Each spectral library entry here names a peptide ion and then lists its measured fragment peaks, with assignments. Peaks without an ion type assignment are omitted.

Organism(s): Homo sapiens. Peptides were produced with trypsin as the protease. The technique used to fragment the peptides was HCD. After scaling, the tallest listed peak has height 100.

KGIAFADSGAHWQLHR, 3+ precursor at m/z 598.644
- 120.081 (15) "imm F"
- 143.118 (15) "int(GI-CO)"
- 169.097 (19) "b2-NH3"
- 171.113 (13) "int(GI)"
- 175.119 (59) "y1"
- 186.124 (18) "b2"
- 191.118 (23) "int(AF-CO)"
- 219.113 (16) "int(AF)"
- 242.150 (25) "int(QL)"
- 271.213 (14) "a3"
- 281.197 (11) "b3-H2O"
- 282.180 (10) "b3-NH3"
- 299.207 (17) "b3"
- 312.177 (30) "y2"
- 370.245 (16) "b4"
- 425.262 (29) "y3"
- 438.732 (34) "y6^2"
- 546.278 (37) "y9^2"
- 553.320 (51) "y4"
- 603.790 (16) "y10^2"
- 639.310 (22) "y11^2"
- 703.376 (13) "b7"
- 712.844 (24) "y12^2"
- 739.399 (100) "y5"
- 748.363 (26) "y13^2"
- 833.415 (13) "y15^2"
- 876.457 (35) "y6"
- 918.468 (25) "b10"
- 947.496 (12) "y7"
- 1004.514 (16) "y8"
- 1091.550 (26) "y9"
- 1206.576 (25) "y10"
- 1277.606 (28) "y11"
Probability: 99%

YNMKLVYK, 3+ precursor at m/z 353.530
- 129.103 (31) "y1-H2O"
- 130.087 (12) "y1-NH3"
- 136.076 (100) "imm Y"
- 147.113 (18) "y1"
- 260.144 (3) "int(MK)"
- 261.089 (3) "b2-NH3"
- 278.115 (7) "b2"
- 292.167 (3) "y2-H2O"
- 310.177 (27) "y2"
- 341.258 (2) "int(KLV)"
- 391.240 (4) "y6^2"
- 409.246 (11) "y3"
- 439.746 (8) "y7-NH3^2"
- 448.258 (9) "y7^2"
- 487.268 (4) "int(NMKL)"
- 504.323 (3) "y4-H2O"
- 522.331 (14) "y4"
- 650.333 (2) "b5"
- 650.427 (16) "y5"
- 781.467 (4) "y6"
Probability: 99%

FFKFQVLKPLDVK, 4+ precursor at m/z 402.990
- 120.081 (100) "imm F"
- 129.103 (51) "y1-H2O"
- 130.087 (6) "y1-NH3"
- 147.113 (13) "y1"
- 183.150 (5) "int(PL-CO)"
- 211.145 (3) "int(PL)"
- 228.171 (7) "y2-H2O"
- 242.187 (4) "int(LK)"
- 246.182 (48) "y2"
- 267.150 (14) "a2"
- 295.144 (1) "b2"
- 326.171 (12) "int(PLD)"
- 375.203 (3) "int(FQV)"
- 454.266 (7) "int(KPLD)"
- 488.294 (2) "b12^3"
- 553.334 (3) "y5-H2O"
- 571.347 (19) "y5"
- 593.866 (3) "y10^2"
- 698.369 (2) "b5"
- 699.441 (3) "y6"
- 812.535 (2) "y7"
Probability: 90%

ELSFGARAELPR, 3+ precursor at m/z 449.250
- 120.082 (21) "imm F"
- 129.067 (3) "int(GA)"
- 175.120 (8) "y1"
- 201.125 (3) "int(LS)"
- 207.114 (21) "int(SF-CO)"
- 215.141 (22) "a2"
- 225.124 (5) "b2-H2O"
- 235.109 (2) "int(SF)"
- 255.147 (7) "y2-NH3"
- 272.174 (4) "y2"
- 371.227 (3) "y6^2"
- 385.259 (7) "y3"
- 406.744 (9) "y7^2"
- 435.254 (100) "y8^2"
- 500.276 (2) "y9-NH3^2"
- 508.789 (36) "y9^2"
- 514.301 (2) "y4"
- 543.301 (4) "y10-H2O^2"
- 543.798 (4) "y10-NH3^2"
- 552.306 (88) "y10^2"
- 585.340 (8) "y5"
- 608.848 (4) "y11^2"
- 832.437 (4) "b8"
- 852.477 (5) "y8-NH3"
Probability: 99%

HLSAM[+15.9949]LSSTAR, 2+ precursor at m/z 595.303
- 110.072 (21) "imm H"
- 175.119 (4) "y1"
- 223.156 (41) "a2"
- 251.151 (100) "b2"
- 320.172 (3) "b3-H2O"
- 338.184 (5) "b3"
- 391.209 (2) "b4-H2O"
- 409.221 (2) "b4"
- 434.236 (3) "y4"
- 521.268 (6) "y5"
- 563.309 (24) "precursor-CH4SO^2"
- 586.302 (16) "precursor-H2O^2"
- 634.353 (5) "y6"
- 717.392 (3) "y7-CH4SO"
- 781.386 (3) "y7"
- 788.424 (6) "y8-CH4SO"
- 852.425 (9) "y8"
- 875.460 (37) "y9-CH4SO"
- 921.451 (3) "y9-H2O"
- 939.459 (68) "y9"
- 988.548 (6) "y10-CH4SO"
- 1052.543 (11) "y10"
Probability: 99%

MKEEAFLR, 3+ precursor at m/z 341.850
- 120.081 (72) "imm F"
- 158.093 (5) "y1-NH3"
- 175.120 (42) "y1"
- 191.119 (8) "int(AF-CO)"
- 218.140 (4) "y3^2"
- 219.114 (5) "int(AF)"
- 240.135 (6) "int(KE-H2O)"
- 258.146 (3) "int(KE)"
- 260.144 (4) "b2"
- 271.177 (7) "y2-NH3"
- 288.204 (100) "y2"
- 330.132 (4) "int(EEA)"
- 371.176 (4) "b3-H2O"
- 387.188 (3) "int(KEE)"
- 418.246 (3) "y3-NH3"
- 435.273 (83) "y3"
- 438.235 (4) "y7-NH3^2"
- 446.751 (4) "y7^2"
- 458.226 (6) "int(KEEA)"
- 506.311 (16) "y4"
- 589.265 (7) "b5"
- 635.357 (9) "y5"
- 764.394 (15) "y6"
Probability: 99%